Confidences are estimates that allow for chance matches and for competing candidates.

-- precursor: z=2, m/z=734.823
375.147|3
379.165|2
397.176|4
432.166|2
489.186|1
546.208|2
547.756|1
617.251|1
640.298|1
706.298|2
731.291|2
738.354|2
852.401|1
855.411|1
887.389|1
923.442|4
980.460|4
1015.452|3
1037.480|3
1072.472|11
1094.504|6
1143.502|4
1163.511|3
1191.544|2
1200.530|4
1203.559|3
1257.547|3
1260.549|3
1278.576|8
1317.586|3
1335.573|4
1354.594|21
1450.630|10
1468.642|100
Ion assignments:
375.147 y4
432.166 y5 +G
489.186 y6 +G
546.208 y7 +G
617.251 y8 +A
731.291 y10 +GG
887.389 y11 +R
1015.452 y13 +GA
1072.472 y14 +G
1143.502 y15 +A
1200.530 y16 +G
1257.547 y17 +G
1354.594 y18 +P
706.298 y19++ +G
397.176 b6
738.354 b10
852.401 b12 +GG
923.442 b13 +A
980.460 b14 +G
1037.480 b15 +G
1094.504 b16 +G
547.756 b16++
1191.544 b17 +P
1278.576 b18 +S
1335.573 b19 +G
379.165 b6-H2O
1260.549 b18-H2O
1317.586 b19-H2O
1468.642 prec
Call: GGPGGAGGARGGAGGGPSGD
ID confidence: 99%
Modified residues: none | Calculated monoisotopic mass: 1467.6451 Da | Share of listed intensity explained: 92% | Backbone bonds with an ion: 17 of 19 | Protein: Neurogranin (Nrgn, Q04940) | Position in protein: 59-78 | Organism: Rattus norvegicus

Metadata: The sample was prepared from Rattus norvegicus. Fast-scan cyclic voltammetry at carbon microelectrodes was used to co-detect dopamine and met-enkephalin release in rat striatal slices under electrical stimulation of varying parameters. Peptides released from slices were captured on C18 microbeads and analysed by mass spectrometry to validate the enkephalin signals. Released neuropeptides captured on C18 microbeads placed on striatal slices, eluted and analysed by nanoLC-nanoESI-TIMS-MS/MS on a Bruker timsTOF Pro 2. The sample: material: striatal slice releasate; extract: C18 microbead capture. These peptides were analyzed without prior protease digestion. Spectra were acquired on timsTOF Pro 2.